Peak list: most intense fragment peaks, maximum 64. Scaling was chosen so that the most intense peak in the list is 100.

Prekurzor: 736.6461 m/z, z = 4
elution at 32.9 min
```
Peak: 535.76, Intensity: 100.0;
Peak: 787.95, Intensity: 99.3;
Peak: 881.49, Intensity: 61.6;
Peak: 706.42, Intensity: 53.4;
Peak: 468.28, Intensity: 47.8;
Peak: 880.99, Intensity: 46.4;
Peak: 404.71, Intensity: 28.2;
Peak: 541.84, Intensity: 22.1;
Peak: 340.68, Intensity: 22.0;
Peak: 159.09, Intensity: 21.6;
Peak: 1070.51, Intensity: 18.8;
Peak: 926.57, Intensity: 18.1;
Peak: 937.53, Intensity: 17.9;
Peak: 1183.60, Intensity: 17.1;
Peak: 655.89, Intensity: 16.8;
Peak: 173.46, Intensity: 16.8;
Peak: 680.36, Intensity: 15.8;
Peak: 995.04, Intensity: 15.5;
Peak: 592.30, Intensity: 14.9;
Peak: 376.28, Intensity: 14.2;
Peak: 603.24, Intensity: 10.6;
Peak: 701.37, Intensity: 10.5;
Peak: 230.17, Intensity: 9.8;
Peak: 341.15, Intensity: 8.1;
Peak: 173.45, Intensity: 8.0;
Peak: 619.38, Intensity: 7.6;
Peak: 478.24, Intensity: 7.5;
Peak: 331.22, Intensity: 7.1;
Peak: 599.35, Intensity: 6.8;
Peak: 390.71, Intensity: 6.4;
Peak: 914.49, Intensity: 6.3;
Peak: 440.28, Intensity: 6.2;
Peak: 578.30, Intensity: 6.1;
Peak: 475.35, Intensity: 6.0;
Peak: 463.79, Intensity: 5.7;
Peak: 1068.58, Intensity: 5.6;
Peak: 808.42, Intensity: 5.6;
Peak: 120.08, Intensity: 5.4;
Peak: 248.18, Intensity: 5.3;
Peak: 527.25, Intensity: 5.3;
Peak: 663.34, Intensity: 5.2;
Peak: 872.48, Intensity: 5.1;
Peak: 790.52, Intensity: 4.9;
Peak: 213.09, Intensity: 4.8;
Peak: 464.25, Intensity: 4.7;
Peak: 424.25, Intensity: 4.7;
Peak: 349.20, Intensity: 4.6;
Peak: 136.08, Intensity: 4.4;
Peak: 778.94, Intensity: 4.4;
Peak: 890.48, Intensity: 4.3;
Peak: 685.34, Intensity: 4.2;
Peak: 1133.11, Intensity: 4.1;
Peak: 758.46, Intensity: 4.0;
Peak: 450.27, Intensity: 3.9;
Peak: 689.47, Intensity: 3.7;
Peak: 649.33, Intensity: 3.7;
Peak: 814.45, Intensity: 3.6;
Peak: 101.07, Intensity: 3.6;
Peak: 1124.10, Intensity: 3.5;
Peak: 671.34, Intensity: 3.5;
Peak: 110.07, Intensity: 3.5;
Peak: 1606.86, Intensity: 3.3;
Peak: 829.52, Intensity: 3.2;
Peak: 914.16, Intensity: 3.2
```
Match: [TMT6plex]-THPDQFN[Deamidated]LWYTLDRPPIGWK[TMT6plex], 99%
Mods: a TMT 6/10/11-plex tag on the N-terminus, deamidation on N7 and a TMT 6/10/11-plex tag on K20; Formula: C134[13C]8H205N31[15N]2O35; Calculated mass: 2942.5485 Da; Mass error: +2.3 ppm; Bond coverage: 16 of 19; Protein match: NADH-cytochrome b5 reductase 2 (CYB5R2, Q6BCY4); Protein positions: 203-222; Order not fixed by the main ion series: P3-D4, P16-I17, G18-W19
What each peak is: b7++ 535.76, y11++ 787.95, y12++ M+1 881.49, y10++ 706.42, b2 468.28, y12++ 880.99, b5++ 404.71, y7++ 541.84, b4++ 340.68, immonium W 159.09, b7 1070.51, y6 926.57, y13++ 937.53, b8 1183.60, y9++ 655.89, b4 680.36, y14++ 995.04, b8++ 592.30, y1 376.28, int. PDQFN[Deamidated] 603.24, tag ion 230.17, int. PDQ 341.15, y3 619.38, b6++ 478.24, b1 331.22, y8++ 599.35, a2 440.28, y6++ 463.79, y15++ 1068.58, b5 808.42, immonium F 120.08, b7-NH3++ 527.25, y12-NH3++ 872.48, int. PD 213.09, immonium Y 136.08, y11-H2O++ 778.94, b9++ 685.34, b2-H2O 450.27, immonium Q 101.07, y16-NH3++ 1124.10, immonium H 110.07, y5 829.52

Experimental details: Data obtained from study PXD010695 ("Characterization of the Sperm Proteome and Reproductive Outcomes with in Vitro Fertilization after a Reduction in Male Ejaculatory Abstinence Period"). The sample is from Homo sapiens. Sample details: material: sperm from semen; clinical group: normal. The peptides come from proteins digested with trypsin. Instrument = Orbitrap Fusion; fragmentation = HCD.